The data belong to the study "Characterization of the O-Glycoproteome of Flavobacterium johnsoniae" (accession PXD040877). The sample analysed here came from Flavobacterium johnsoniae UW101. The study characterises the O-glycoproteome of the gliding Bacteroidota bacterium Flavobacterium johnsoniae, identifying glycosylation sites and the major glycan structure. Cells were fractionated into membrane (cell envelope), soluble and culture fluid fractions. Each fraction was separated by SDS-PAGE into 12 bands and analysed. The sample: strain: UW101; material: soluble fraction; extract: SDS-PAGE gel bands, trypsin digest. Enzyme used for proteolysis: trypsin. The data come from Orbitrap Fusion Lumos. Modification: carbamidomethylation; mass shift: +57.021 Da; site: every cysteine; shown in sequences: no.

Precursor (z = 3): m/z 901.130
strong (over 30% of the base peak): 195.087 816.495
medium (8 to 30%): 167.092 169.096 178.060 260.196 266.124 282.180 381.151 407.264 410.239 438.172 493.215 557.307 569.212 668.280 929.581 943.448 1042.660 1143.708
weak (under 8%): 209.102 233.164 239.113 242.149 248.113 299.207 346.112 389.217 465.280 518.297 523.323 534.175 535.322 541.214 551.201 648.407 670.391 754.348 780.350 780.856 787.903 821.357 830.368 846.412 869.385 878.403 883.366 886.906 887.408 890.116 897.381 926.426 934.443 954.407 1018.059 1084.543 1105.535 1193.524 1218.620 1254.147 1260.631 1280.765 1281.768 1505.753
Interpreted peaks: 260.196 y2; 407.264 y3; 535.322 y4; 648.407 y5; 816.495 y7; 929.581 y8; 1042.660 y9; 1143.708 y10; 1280.765 y11; 1254.147 y24++; 195.087 b2; 266.124 b3; 381.151 b4; 438.172 b5; 569.212 b6; 668.280 b7; 883.366 b10; 954.407 b11; 830.368 b17++; 886.906 b18++; 943.448 b19++; 518.297 y4-NH3; 248.113 b3-H2O; 551.201 b6-H2O; 821.357 b17-H2O++; 934.443 b19-H2O++; 167.092 a2; 541.214 a6; 169.096 int PA; 209.102 int HA; 239.113 int HT; 242.149 int LQ; 282.180 int LPA; 389.217 int LQF; 410.239 int PALQ; 465.280 int HTIL; 557.307 int PALQF; 670.391 int PALQFI; 887.408 b18++ 13C; 1281.768 y11 13C
Top hit: GHADGMVSGAAHTTQHTILPALQFIK 99%
Modified residues: none
Monoisotopic mass: 2700.3806 Da
Intensity explained: 78%
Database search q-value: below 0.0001